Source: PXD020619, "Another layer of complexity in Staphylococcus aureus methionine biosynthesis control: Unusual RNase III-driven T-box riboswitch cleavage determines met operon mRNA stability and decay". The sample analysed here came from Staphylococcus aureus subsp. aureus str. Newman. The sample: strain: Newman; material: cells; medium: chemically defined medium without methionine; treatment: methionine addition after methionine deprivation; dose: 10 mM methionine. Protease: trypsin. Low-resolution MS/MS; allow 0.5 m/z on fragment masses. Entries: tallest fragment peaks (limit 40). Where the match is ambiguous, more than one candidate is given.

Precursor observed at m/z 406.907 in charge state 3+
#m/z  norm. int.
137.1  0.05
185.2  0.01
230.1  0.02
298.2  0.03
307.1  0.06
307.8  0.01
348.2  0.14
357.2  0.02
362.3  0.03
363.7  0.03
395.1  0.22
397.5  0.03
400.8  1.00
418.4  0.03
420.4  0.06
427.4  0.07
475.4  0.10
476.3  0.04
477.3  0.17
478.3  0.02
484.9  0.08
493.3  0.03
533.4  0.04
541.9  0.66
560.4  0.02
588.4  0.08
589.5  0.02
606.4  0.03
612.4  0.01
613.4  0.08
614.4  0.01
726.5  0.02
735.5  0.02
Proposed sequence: K[+8.0142]NEIIK[+8.0142]EYR[+10.0083] [99%]
Mods: a heavy SILAC label on K1, a heavy SILAC label on K6 and a heavy SILAC label on R9 | Monoisotopic mass: 1217.6978 Da | From protein: Small ribosomal subunit protein uS15 (rpsO, A6QGH2) | Taxon: Staphylococcus aureus
What each peak is:
m/z 185.2: y1
m/z 348.2: y2
m/z 477.3: y3
m/z 613.4: y4
m/z 307.1: y4^2
m/z 726.5: y5
m/z 363.7: y5^2
m/z 420.4: y6^2
m/z 484.9: y7^2
m/z 541.9: y8^2
m/z 493.3: b4
m/z 606.4: b5
m/z 298.2: y4-18^2
m/z 362.3: b3-18
m/z 475.4: b4-18
m/z 588.4: b5-18
m/z 427.4: b7-18^2
m/z 400.8: parent-18^3
m/z 478.3: y3 13C
m/z 589.5: b5-18 13C
m/z 614.4: y4 13C